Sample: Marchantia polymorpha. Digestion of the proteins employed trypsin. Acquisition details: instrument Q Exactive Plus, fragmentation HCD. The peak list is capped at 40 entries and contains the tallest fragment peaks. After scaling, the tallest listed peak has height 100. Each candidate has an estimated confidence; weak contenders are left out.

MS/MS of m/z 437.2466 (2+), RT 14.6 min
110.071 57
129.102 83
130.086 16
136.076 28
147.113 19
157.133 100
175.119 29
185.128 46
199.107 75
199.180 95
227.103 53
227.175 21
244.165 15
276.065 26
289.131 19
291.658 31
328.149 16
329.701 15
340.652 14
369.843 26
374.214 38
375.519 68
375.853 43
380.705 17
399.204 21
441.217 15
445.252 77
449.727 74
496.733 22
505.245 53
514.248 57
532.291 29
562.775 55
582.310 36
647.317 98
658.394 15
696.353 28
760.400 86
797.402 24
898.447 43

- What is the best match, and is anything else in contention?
  ILDC[Carbamidomethyl]KPK
Match confidence: very strong
Close rivals: none

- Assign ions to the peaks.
  129.10 is y1-H2O+; 130.09 is y1-NH3+; 147.11 is y1+; 199.18 is a2+; 227.18 is b2+; 244.17 is y2+; 380.71 is y6++; 532.29 is y4+; 647.32 is y5+; 760.40 is y6+
Probable co-eluting peptide: LAPETTNHAQAR (3+, m/z 436.89): 175.12 is y1+; 185.13 is b2+; 374.21 is y3+; 445.25 is y4+; 582.31 is y5+; 696.35 is y6+; 797.40 is y7+; 898.45 is y8+